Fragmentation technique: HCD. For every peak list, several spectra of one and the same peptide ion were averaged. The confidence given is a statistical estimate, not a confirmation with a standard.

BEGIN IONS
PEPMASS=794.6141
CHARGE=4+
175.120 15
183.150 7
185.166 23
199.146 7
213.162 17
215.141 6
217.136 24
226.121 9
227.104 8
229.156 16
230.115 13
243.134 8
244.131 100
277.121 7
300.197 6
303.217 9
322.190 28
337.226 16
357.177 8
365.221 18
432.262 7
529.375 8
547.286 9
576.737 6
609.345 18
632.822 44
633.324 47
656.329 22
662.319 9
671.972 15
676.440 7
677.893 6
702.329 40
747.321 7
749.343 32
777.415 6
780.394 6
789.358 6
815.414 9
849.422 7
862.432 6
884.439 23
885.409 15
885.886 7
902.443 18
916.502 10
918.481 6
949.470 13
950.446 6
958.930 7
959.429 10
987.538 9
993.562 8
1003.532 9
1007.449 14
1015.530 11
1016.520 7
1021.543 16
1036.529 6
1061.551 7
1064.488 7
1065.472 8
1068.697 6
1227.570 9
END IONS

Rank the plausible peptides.
GMRELDISIM(+15.99)PFFEHEYDSLSDDEKR, firm

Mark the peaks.
  175.120 y(1)
  303.217 y(2)
  432.262 y(3)
  547.286 y(4)
  662.319 y(5)
  671.972 y(16) 3+
  702.329 b(6)
  747.321 y(12) 2+
  749.343 y(6)
  815.414 b(7)
  862.432 y(7)
  884.439 b(8)-H2O
  885.409 y(14) 2+
  902.443 b(8)
  949.470 y(8)
  958.930 y(15) 2+
  959.429 y(15) 2+ isotope
  987.538 a(9)
  1007.449 y(16) 2+
  1015.530 b(9)
  1016.520 b(9) isotope
  1064.488 y(9)
  1227.570 y(10)

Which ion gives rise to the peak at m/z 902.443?
m/z 902.443 is assigned as b(8), that is, the first 8 residues (GMRELDIS), charge 1+.

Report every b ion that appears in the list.
b6, b7, b8 and b9.